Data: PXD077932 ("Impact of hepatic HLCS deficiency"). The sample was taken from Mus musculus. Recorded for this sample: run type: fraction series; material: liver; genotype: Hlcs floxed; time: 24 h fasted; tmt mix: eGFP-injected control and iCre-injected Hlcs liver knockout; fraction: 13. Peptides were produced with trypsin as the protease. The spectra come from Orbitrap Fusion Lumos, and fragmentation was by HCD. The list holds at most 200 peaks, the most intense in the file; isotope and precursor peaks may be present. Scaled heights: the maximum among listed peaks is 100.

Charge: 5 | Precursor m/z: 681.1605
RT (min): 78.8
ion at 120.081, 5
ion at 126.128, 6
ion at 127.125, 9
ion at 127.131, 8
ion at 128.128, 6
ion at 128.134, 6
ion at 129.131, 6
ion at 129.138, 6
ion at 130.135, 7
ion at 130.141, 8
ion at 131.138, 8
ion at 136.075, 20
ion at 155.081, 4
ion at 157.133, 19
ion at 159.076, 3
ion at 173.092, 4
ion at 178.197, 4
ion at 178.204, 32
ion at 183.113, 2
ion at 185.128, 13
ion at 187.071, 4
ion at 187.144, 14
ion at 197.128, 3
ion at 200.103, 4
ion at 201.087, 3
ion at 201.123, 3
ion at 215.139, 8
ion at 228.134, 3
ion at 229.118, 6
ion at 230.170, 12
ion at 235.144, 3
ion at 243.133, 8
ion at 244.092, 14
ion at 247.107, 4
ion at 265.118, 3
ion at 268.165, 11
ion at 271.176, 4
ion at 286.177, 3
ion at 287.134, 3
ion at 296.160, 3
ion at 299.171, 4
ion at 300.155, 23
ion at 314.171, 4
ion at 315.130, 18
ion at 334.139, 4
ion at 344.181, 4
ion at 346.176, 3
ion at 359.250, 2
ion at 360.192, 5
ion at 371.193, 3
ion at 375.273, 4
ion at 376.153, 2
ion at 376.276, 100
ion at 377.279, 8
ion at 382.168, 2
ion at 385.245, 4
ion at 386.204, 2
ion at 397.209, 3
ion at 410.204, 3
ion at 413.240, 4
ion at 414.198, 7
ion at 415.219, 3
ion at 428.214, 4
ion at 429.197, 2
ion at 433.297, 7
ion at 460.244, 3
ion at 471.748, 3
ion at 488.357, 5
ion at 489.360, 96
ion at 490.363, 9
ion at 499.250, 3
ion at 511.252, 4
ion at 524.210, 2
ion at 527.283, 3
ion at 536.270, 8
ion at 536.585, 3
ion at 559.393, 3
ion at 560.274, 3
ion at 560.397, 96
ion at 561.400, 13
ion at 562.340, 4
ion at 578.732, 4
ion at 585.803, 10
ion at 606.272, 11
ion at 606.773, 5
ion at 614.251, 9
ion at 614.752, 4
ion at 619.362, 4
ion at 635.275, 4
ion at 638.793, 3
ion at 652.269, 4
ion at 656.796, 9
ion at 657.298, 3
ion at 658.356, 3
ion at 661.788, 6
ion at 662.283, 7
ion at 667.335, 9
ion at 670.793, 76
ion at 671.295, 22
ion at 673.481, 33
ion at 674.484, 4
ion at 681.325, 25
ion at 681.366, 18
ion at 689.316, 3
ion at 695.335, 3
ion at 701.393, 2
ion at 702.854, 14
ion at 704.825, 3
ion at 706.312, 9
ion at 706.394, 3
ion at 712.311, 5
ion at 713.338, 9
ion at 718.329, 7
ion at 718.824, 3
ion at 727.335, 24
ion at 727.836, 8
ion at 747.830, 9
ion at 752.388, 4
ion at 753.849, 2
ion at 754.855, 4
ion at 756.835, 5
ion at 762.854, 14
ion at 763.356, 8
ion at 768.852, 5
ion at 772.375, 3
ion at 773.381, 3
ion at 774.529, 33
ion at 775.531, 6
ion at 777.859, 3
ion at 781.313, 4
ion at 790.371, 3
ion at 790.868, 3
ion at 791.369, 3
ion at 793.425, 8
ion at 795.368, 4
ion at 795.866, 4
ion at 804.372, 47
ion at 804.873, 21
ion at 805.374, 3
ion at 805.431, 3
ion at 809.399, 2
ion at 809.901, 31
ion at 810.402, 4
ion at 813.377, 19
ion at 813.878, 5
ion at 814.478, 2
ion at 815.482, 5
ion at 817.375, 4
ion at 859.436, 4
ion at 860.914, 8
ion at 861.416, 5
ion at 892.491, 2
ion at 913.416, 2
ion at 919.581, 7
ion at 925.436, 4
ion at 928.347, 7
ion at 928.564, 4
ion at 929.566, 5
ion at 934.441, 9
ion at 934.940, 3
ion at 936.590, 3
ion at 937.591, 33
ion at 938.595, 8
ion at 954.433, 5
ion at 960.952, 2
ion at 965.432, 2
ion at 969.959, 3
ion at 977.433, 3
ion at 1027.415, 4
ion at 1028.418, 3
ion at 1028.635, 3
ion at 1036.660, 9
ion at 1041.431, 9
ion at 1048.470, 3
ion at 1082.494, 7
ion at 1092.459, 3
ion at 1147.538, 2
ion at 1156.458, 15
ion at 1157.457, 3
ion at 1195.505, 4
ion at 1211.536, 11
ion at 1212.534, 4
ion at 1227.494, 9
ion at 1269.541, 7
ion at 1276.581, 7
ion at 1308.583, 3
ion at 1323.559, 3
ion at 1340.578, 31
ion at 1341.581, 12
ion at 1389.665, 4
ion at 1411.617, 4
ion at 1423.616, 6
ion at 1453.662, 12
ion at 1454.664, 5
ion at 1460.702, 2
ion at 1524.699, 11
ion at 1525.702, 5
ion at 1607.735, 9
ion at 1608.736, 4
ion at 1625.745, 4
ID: LADLM(+15.99)EQHQEELATIEALDAGAVYTLALK(+229.16), very high, 98%
Error: +0.7 ppm | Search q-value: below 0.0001 | Source protein: Cytosolic 10-formyltetrahydrofolate dehydrogenase (Aldh1l1, Q8R0Y6) | Species: Mus musculus
Interpreted peaks: y1 376.276; y2 489.360; y3 560.397; y4 673.481; y5 774.529; y6 937.591; y7 1036.660; b2 185.128; b3 300.155; b4 413.240; b5 560.274; b6 689.316; b7 817.375; b8 954.433; b9 1082.494; b10 1211.536; b10++ 606.272; b11 1340.578; b11++ 670.793; b12 1453.662; b12++ 727.335; b13 1524.699; b13++ 762.854; b14 1625.745; b14++ 813.377; b16++ 934.441; b17++ 969.959; y1-NH3 359.250; y6-H2O 919.581; b10-CH4SO 1147.538; b11-CH4SO 1276.581; b11-NH3 1323.559; b11-H2O++ 661.788; b11-NH3++ 662.283; b12-CH4SO 1389.665; b12-H2O++ 718.329; b13-CH4SO 1460.702; b13-H2O++ 753.849; b14-H2O 1607.735; b14-H2O++ 804.372; b15-H2O++ 860.914; b16-H2O++ 925.436; b17-H2O++ 960.952; a2 157.133; a4 385.245; internal AT-H2O 155.081; internal AD-CO 159.076; internal AT 173.092; internal AD 187.071; internal TI-CO 187.144; internal TI-H2O 197.128; internal AGA 200.103; internal EA 201.087; internal DL-CO 201.123; internal TI 215.139; internal GAV 228.134; internal DL 229.118; internal EL 243.133; internal DAG 244.092; internal YT-H2O 247.107; internal YT 265.118; internal LAT-H2O 268.165; internal LAT 286.177; internal ELA-H2O 296.160; internal AGAV 299.171; internal ELA 314.171; internal DAGA 315.130; internal TIE 344.181; internal ALDA 371.193; internal DLM(+15.99) 376.153; internal ELAT 415.219; internal EALD 429.197; internal HQEE 524.210; Y immonium 136.075; cleaved tag 230.170; tag reporter 126.128; tag reporter 127.125; tag reporter 127.131; tag reporter 128.128; tag reporter 128.134; tag reporter 129.131; tag reporter 129.138; tag reporter 130.135; tag reporter 130.141; tag reporter 131.138; y1 iso1 377.279; y2 iso1 490.363; y3 iso1 561.400; b10++ iso1 606.773; b11++ iso1 671.295; y4 iso1 674.484; b12++ iso1 727.836; b13++ iso1 763.356; y5 iso1 775.531; b14-H2O++ iso1 804.873; b14-H2O++ iso2 805.374; b14++ iso1 813.878; b15-H2O++ iso1 861.416; b16++ iso1 934.940; y6 iso1 938.595; b10 iso1 1212.534; b11 iso1 1341.581; b12 iso1 1454.664; b13 iso1 1525.702; b14-H2O iso1 1608.736